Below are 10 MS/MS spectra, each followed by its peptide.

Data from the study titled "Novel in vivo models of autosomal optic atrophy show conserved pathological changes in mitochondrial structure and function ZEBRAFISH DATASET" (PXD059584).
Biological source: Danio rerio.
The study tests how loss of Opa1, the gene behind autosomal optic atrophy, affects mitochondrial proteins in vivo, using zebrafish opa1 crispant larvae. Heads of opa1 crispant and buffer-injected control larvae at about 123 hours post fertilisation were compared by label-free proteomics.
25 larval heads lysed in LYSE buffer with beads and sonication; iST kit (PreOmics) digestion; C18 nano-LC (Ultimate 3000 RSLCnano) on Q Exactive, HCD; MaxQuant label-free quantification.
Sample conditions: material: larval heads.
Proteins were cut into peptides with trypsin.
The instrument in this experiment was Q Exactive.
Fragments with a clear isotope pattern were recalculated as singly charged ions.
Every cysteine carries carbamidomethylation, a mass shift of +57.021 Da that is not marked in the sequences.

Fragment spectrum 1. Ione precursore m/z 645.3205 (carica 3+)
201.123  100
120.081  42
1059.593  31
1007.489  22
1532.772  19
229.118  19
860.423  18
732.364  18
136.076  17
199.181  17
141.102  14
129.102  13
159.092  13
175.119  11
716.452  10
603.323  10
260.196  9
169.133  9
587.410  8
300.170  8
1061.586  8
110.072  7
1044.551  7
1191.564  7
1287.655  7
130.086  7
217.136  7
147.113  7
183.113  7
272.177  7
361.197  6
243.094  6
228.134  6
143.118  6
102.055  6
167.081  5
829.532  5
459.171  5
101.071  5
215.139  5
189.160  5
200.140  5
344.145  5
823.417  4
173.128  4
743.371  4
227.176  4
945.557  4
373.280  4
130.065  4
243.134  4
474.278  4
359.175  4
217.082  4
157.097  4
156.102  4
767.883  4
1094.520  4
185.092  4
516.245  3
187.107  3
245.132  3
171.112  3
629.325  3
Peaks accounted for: 101.071 = imm. Q | 102.055 = imm. E | 120.081 = imm. F | 159.092 = imm. W | 175.119 = y1 | 272.177 = a2 | 300.170 = b2 | 361.197 = y2 | 474.278 = y3 | 516.245 = b4 | 603.323 = y4 | 629.325 = b5 | 732.364 = y5 | 743.371 = b6 | 860.423 = y6 | 1007.489 = y7 | 1094.520 = y8 | 1191.564 = y9
Best match: IWTDLNPSFQEELWR - almost certain
Elemental formula: C90H128N22O26 | Calculated monoisotopic mass: 1932.9370 Da | Protein: Aldehyde dehydrogenase 16 family, member A1 (aldh16a1, F1QGP1) | Order not fixed by the main ion series: I1-W2, T3-D4

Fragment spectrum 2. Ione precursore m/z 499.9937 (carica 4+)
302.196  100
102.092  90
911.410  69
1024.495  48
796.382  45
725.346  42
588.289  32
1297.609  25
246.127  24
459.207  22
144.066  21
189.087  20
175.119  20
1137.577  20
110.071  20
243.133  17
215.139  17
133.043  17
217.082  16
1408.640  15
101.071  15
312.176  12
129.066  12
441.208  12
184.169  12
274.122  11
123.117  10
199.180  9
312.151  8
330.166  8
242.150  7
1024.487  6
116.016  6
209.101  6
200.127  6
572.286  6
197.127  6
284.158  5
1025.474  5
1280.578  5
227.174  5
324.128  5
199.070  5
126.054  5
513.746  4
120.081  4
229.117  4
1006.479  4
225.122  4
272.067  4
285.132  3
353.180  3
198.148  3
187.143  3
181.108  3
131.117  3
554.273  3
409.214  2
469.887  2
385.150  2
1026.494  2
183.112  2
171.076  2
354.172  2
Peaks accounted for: 101.071 = imm. Q | 110.071 = imm. H | 120.081 = imm. F | 133.043 = imm. C(cam) | 175.119 = y1 | 181.108 = internal AH-CO | 187.143 = internal TL-CO | 189.087 = a2 | 197.127 = internal TL-H2O | 199.070 = b2-H2O | 199.180 = internal LI-CO | 209.101 = internal AH | 215.139 = internal TL | 217.082 = b2 | 225.122 = internal LE-H2O | 227.174 = internal LI | 229.117 = internal ID | 242.150 = internal LQ | 243.133 = internal LE | 246.127 = internal CL-CO | 274.122 = internal CL | 285.132 = internal HF | 312.151 = b3-H2O | 312.176 = y2 | 324.128 = internal DAH | 330.166 = b3 | 354.172 = y5-H2O²⁺ | 459.207 = b4 | 572.286 = b5 | 588.289 = y4 | 725.346 = y5 | 796.382 = y6 | 911.410 = y7 | 1006.479 = y8-H2O | 1024.495 = y8 | 1137.577 = y9 | 1280.578 = y10-NH3 | 1297.609 = y10 | 1408.640 = y11-NH3
Best match: DTLELQCLIDAHFEHR - almost certain
Elemental formula: C86H133N25O28S | Calculated monoisotopic mass: 1995.9473 Da | Protein: Troponin T type 3a (Skeletal, fast) isoform X1 (tnnt3a, A0AC58IVY9) | Order not fixed by the main ion series: D1-T2, F13-E14

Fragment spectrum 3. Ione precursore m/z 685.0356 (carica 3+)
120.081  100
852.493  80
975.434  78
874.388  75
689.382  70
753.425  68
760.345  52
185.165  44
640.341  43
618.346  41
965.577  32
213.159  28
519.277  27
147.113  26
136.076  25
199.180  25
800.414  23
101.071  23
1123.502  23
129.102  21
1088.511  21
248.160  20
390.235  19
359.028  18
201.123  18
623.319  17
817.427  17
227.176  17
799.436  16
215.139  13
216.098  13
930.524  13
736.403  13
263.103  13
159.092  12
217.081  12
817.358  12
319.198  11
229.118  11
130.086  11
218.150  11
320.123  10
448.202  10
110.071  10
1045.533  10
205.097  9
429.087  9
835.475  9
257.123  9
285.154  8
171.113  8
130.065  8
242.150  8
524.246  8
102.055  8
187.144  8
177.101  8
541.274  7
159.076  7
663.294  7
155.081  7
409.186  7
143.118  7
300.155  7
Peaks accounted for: 101.071 = a1 | 129.102 = y1-H2O | 130.086 = y1-NH3 | 147.113 = y1 | 155.081 = internal GP | 159.076 = internal TG | 185.165 = internal VL-CO | 187.144 = internal IT-CO | 199.180 = internal LI-CO | 201.123 = y2-NH3 | 213.159 = internal VL | 215.139 = internal IT | 216.098 = internal SQ | 218.150 = y2 | 227.176 = internal LI | 257.123 = internal QQ | 285.154 = b3 | 409.186 = y8²⁺ | 448.202 = y4 | 524.246 = b5-NH3 | 541.274 = b5 | 623.319 = b6-NH3 | 640.341 = b6 | 663.294 = y6 | 736.403 = b7-NH3 | 753.425 = b7 | 760.345 = y7 | 817.358 = y8 | 835.475 = b8-NH3 | 852.493 = b8 | 874.388 = y9 | 965.577 = b9 | 975.434 = y10 | 1088.511 = y11
Best match: QGVQQVLVLITGGPSQDDAK - almost certain
Elemental formula: C88H149N25O31 | Calculated monoisotopic mass: 2052.0851 Da | Protein: Uncharacterized protein col6a3 isoform X1 (col6a3, A0AC58GGD6) | Order not fixed by the main ion series: Q1-V3, S15-Q16

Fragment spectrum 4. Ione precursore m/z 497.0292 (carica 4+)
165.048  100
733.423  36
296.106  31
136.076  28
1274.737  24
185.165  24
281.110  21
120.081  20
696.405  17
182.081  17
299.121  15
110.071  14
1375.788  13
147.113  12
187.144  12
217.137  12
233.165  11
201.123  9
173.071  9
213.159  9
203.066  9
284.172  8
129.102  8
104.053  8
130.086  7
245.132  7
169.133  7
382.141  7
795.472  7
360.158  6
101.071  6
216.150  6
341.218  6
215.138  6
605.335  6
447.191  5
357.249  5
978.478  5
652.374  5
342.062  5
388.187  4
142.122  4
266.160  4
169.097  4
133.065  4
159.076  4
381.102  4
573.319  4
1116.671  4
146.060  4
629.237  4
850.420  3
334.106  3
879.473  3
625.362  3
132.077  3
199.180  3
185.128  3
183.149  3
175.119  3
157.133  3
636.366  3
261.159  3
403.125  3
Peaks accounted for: 101.071 = imm. Q | 104.053 = imm. M | 110.071 = imm. H | 129.102 = y1-H2O | 130.086 = y1-NH3 | 147.113 = y1 | 185.165 = a2 | 213.159 = b2 | 266.160 = y2-H2O | 284.172 = y2 | 625.362 = y5 | 696.405 = y6 | 795.472 = y7
Best match: VIVSHPALMNQVADLLHK - highly likely
Elemental formula: C89H149N25O24S | Calculated monoisotopic mass: 1984.0928 Da | Protein: Uridine 5'-monophosphate synthase (umps, B8JLL1) | Order not fixed by the main ion series: V1-I2, V3-Q11, D14-L16

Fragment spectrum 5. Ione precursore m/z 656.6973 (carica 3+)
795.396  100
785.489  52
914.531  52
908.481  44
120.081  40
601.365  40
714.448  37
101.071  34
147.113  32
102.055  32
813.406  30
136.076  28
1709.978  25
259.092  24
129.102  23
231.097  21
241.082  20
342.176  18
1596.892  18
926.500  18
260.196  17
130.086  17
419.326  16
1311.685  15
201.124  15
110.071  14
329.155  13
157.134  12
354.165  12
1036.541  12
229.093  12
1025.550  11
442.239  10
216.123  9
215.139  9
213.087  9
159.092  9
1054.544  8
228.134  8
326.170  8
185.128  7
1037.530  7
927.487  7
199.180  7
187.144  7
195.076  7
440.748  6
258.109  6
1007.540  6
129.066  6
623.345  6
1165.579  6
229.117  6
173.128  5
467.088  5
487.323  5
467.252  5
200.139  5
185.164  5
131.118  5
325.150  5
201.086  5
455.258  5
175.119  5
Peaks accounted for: 101.071 = imm. Q | 102.055 = a1 | 129.102 = y1-H2O | 130.086 = y1-NH3 | 147.113 = y1 | 157.134 = internal AI-CO | 185.128 = internal AI | 187.144 = y3²⁺ | 200.139 = internal IN-CO | 201.086 = internal EA | 201.124 = internal DI-CO | 228.134 = internal IN | 229.093 = internal NN | 229.117 = internal DI | 231.097 = a2 | 241.082 = b2-H2O | 258.109 = internal QE | 259.092 = b2 | 260.196 = y2 | 329.155 = internal RGD | 342.176 = internal INN | 354.165 = b3-H2O | 442.239 = internal IRGD | 455.258 = internal INNL | 467.252 = b4-H2O | 487.323 = y4 | 601.365 = y5 | 623.345 = b5-H2O | 714.448 = y6 | 785.489 = y7 | 795.396 = b7-H2O | 813.406 = b7 | 908.481 = b8-H2O | 914.531 = y8 | 926.500 = b8 | 1025.550 = y9-NH3 | 1036.541 = b9-H2O | 1037.530 = b9-NH3 | 1054.544 = b9 | 1165.579 = b10-H2O | 1596.892 = y14 | 1709.978 = y15
Best match: EEIIRGDIQEAINNLLK - almost certain
Elemental formula: C85H146N24O29 | Calculated monoisotopic mass: 1967.0688 Da | Protein: Xin actin-binding repeat-containing 2a (xirp2a, F8W4U4) | Order not fixed by the main ion series: I4-D7

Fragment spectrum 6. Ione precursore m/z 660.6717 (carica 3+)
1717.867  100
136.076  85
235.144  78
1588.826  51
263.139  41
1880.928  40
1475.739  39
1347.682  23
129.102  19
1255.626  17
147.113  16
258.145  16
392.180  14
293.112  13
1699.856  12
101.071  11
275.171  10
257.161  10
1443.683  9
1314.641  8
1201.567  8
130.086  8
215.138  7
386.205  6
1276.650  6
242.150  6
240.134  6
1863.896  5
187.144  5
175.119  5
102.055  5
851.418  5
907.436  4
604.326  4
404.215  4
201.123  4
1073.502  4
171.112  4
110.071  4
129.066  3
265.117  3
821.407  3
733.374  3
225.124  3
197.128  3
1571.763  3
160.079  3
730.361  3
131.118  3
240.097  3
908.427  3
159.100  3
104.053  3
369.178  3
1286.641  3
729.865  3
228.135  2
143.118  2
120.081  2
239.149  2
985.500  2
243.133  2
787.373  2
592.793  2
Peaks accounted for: 101.071 = imm. Q | 102.055 = imm. E | 129.102 = y1-H2O | 130.086 = y1-NH3 | 136.076 = imm. Y | 147.113 = y1 | 201.123 = internal SI | 215.138 = internal EL-CO | 225.124 = internal EL-H2O | 235.144 = a2 | 242.150 = internal LQ | 243.133 = internal EL | 257.161 = y2-H2O | 258.145 = y2-NH3 | 263.139 = b2 | 265.117 = internal YE-CO | 275.171 = y2 | 293.112 = internal YE | 386.205 = y3-H2O | 392.180 = b3 | 404.215 = y3 | 604.326 = y5 | 729.865 = y13-NH3²⁺ | 730.361 = y13-NH3²⁺ 13C | 733.374 = y6 | 907.436 = y8 | 1276.650 = y11 | 1347.682 = y12 | 1475.739 = y13 | 1588.826 = y14 | 1699.856 = y15-H2O | 1717.867 = y15 | 1863.896 = y16-NH3 | 1880.928 = y16
Best match: VYELQANRVSSESIEQK - almost certain
Elemental formula: C84H138N24O31 | Calculated monoisotopic mass: 1978.9960 Da | Protein: Eukaryotic translation initiation factor 3 subunit L (eif3l, Q7T2A5) | Order not fixed by the main ion series: N7-V9, S13-I14

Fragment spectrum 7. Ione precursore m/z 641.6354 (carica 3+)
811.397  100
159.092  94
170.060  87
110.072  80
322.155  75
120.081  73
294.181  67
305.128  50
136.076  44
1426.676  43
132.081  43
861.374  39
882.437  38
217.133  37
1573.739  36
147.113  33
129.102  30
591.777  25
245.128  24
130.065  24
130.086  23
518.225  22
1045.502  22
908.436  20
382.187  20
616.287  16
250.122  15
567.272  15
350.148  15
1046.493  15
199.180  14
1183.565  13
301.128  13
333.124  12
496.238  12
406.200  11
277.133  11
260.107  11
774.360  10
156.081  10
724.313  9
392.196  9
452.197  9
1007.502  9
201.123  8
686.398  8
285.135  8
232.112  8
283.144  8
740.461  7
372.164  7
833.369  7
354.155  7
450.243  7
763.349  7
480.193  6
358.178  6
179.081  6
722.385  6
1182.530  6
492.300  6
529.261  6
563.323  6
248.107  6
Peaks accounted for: 110.072 = imm. H | 120.081 = imm. F | 129.102 = y1-H2O | 130.086 = y1-NH3 | 136.076 = imm. Y | 147.113 = y1 | 159.092 = imm. W | 217.133 = internal FP-CO | 245.128 = internal FP | 285.135 = internal FH | 294.181 = y2 | 301.128 = internal HY | 322.155 = a2 | 350.148 = b2 | 372.164 = internal HYA | 382.187 = internal PFH | 392.196 = internal FPF | 406.200 = y7²⁺ | 496.238 = y4 | 518.225 = internal PFASD | 567.272 = y5 | 591.777 = y10²⁺ | 616.287 = internal PFHYA | 811.397 = y7 | 882.437 = y8 | 1045.502 = y9 | 1426.676 = y12 | 1573.739 = y13
Best match: WYFPFHYAPFASDFK - almost certain
Elemental formula: C100H119N19O21 | Calculated monoisotopic mass: 1921.8828 Da | Protein: 5'-3' exoribonuclease (xrn2, A0A0R4ISJ3) | Order not fixed by the main ion series: W1-Y2, P4-F5, P9-F10, S12-D13

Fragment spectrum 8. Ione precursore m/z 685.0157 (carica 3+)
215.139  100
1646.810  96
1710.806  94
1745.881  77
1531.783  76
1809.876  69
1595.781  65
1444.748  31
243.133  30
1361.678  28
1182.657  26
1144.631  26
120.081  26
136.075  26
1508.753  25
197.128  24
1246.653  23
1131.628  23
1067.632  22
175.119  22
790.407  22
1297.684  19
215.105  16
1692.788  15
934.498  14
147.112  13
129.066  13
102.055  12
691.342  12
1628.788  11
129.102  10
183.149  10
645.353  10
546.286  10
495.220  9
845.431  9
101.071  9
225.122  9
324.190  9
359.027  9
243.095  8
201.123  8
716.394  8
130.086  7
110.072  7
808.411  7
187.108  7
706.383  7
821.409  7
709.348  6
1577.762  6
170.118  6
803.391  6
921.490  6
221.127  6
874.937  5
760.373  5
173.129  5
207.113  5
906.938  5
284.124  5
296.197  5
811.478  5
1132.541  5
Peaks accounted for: 101.071 = imm. Q | 102.055 = imm. E | 110.072 = imm. H | 129.102 = y1-H2O | 130.086 = y1-NH3 | 147.112 = y1 | 495.220 = b4 | 546.286 = y5 | 645.353 = y6 | 691.342 = b6-H2O | 709.348 = b6 | 716.394 = y7 | 790.407 = b7-H2O | 808.411 = b7 | 845.431 = y8 | 921.490 = b8 | 1132.541 = y11
Best match: DHELITVIGTEEAVAEAQK - highly likely
Elemental formula: C88H145N23O33 | Calculated monoisotopic mass: 2052.0375 Da | Protein: Vigilin (hdlbpa, A0A8M2BDG6) | Order not fixed by the main ion series: D1-L4, I5-T6, G9-E11, A15-Q18

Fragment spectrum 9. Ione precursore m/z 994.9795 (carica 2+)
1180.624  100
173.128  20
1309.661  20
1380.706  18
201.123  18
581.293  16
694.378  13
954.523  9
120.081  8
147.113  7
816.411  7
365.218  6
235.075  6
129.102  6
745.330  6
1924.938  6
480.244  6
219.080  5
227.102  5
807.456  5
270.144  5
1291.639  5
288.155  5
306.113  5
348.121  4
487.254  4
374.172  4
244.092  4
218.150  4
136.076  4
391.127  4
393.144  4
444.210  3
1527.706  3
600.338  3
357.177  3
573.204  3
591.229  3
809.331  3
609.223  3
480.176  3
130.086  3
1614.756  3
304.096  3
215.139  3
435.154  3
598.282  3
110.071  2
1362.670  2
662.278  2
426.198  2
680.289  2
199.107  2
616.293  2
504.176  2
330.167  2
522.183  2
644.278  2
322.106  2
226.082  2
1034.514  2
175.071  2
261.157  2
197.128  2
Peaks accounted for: 120.081 = imm. F | 129.102 = y1-H2O | 130.086 = y1-NH3 | 147.113 = y1 | 173.128 = a2 | 175.071 = internal SS | 197.128 = internal LT-H2O | 199.107 = internal EP-CO | 201.123 = b2 | 215.139 = internal LT | 218.150 = y2 | 219.080 = internal M[Oxidation]A | 227.102 = internal EP | 235.075 = internal SM[Oxidation] | 261.157 = internal FL | 270.144 = b3-H2O | 288.155 = b3 | 304.096 = internal SSM[Oxidation]-H2O | 306.113 = internal SM[Oxidation]A | 322.106 = internal SSM[Oxidation] | 330.167 = internal LTD | 348.121 = internal M[Oxidation]AE | 357.177 = b4-H2O | 365.218 = y3 | 374.172 = internal PEF | 393.144 = internal SSM[Oxidation]A | 435.154 = internal SM[Oxidation]AE | 444.210 = b5-H2O | 480.244 = y4 | 487.254 = internal PEFL | 581.293 = y5 | 600.338 = internal PEFLL | 616.293 = b7-CH4SO | 662.278 = b7-H2O | 680.289 = b7 | 694.378 = y6 | 745.330 = b8-CH4SO | 807.456 = y7 | 809.331 = b8 | 954.523 = y8 | 1180.624 = y10 | 1291.639 = y11-H2O | 1309.661 = y11 | 1380.706 = y12 | 1614.756 = y14
Best match: SLSSSM[Oxidation]AEPEFLLTDFAK - almost certain
Elemental formula: C88H137N19O31S | Calculated monoisotopic mass: 1987.9449 Da | Protein: E1 ubiquitin-activating enzyme (uba1, A0A8M2B975) | Order not fixed by the main ion series: S1-L2, S5-M6, P9-E10

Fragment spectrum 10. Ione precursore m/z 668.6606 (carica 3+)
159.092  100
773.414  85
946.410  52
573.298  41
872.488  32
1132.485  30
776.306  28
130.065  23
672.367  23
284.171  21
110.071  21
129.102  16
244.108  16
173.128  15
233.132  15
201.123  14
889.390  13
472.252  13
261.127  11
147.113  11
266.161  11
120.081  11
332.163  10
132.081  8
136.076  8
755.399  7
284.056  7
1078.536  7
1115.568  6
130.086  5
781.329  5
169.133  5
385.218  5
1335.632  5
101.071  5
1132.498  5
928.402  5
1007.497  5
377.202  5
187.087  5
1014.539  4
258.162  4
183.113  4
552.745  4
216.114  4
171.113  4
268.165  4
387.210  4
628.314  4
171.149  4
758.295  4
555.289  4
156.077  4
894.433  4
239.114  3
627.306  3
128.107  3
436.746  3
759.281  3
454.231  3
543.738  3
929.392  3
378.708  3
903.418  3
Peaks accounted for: 110.071 = imm. H | 129.102 = y1-H2O | 130.086 = y1-NH3 | 147.113 = y1 | 159.092 = imm. W | 171.113 = internal IG | 173.128 = internal VT-CO | 183.113 = internal VT-H2O | 201.123 = internal VT | 216.114 = internal GW-CO | 239.114 = internal TH | 244.108 = internal GW | 266.161 = y2-H2O | 284.171 = y2 | 385.218 = y3 | 387.210 = y7²⁺ | 436.746 = y8²⁺ | 472.252 = y4 | 555.289 = y5-H2O | 573.298 = y5 | 672.367 = y6 | 755.399 = y7-H2O | 758.295 = b7-H2O | 759.281 = b7-NH3 | 773.414 = y7 | 776.306 = b7 | 872.488 = y8 | 889.390 = b8 | 928.402 = b9-H2O | 929.392 = b9-NH3 | 946.410 = b9 | 1132.485 = b10
Best match: KDNTSDDIGWVTVTSTHK - almost certain
Elemental formula: C85H134N24O32 | Calculated monoisotopic mass: 2002.9596 Da | Protein: Titin isoform X1 (ttn.1, A0AC58GHJ4) | Order not fixed by the main ion series: K1-D7